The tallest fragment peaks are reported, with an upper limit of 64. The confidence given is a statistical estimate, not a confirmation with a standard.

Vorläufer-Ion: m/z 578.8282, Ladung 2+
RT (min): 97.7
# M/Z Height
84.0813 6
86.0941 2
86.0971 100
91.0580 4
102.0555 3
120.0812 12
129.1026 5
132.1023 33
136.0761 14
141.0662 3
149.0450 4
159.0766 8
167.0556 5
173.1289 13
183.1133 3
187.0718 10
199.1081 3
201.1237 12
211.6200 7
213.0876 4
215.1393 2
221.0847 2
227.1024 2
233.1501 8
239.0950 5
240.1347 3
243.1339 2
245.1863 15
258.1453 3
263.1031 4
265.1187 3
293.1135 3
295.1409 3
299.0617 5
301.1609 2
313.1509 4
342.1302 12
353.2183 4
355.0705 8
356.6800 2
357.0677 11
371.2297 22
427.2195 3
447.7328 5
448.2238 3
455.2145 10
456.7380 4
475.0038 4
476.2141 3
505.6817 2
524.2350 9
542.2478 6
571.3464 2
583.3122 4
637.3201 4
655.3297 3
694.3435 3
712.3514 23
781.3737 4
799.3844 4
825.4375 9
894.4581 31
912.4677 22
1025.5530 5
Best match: KEIPDEISIL - secure
Modifications: none
Formula: C52H89N11O18
Mass error: +2.7 ppm
Matched intensity: 68%
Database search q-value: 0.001
From protein: Pigment epithelium-derived factor (SERPINF1, P36955)
Location: 197-206
Protein's organism: Homo sapiens
Residues the ladder does not order: K1-E2, P4-D5
Annotated peaks:
immonium K-NH3	84.0813
immonium L/I	86.0971
immonium E	102.0555
y1	132.1023
internal IS-CO	173.1289
internal IS-H2O	183.1133
internal IS	201.1237
internal PD	213.0876
internal EI-CO	215.1393
b2-H2O	240.1347
internal EI	243.1339
y2	245.1863
b2	258.1453
internal PDE	342.1302
b3-H2O	353.2183
b6++	356.6800
b3	371.2297
b8-H2O++	447.7328
b8-NH3++	448.2238
internal EIPD	455.2145
b8++	456.7380
internal PDEIS	542.2478
b5	583.3122
internal PDEISI	655.3297
b6-H2O	694.3435
b6	712.3514
b7	825.4375
b8-H2O	894.4581
b8	912.4677
b9	1025.5530

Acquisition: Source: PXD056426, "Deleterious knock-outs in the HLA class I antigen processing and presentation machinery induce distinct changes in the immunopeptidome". Taxon: Homo sapiens. Experimental condition: strain: HAP1; material: cultured cells; extract: HLA class I immunopeptides (W6/32 immunoprecipitation). Digestion: none; peptides measured without protease treatment. MS2 spectra: HCD, acquired on Q Exactive HF.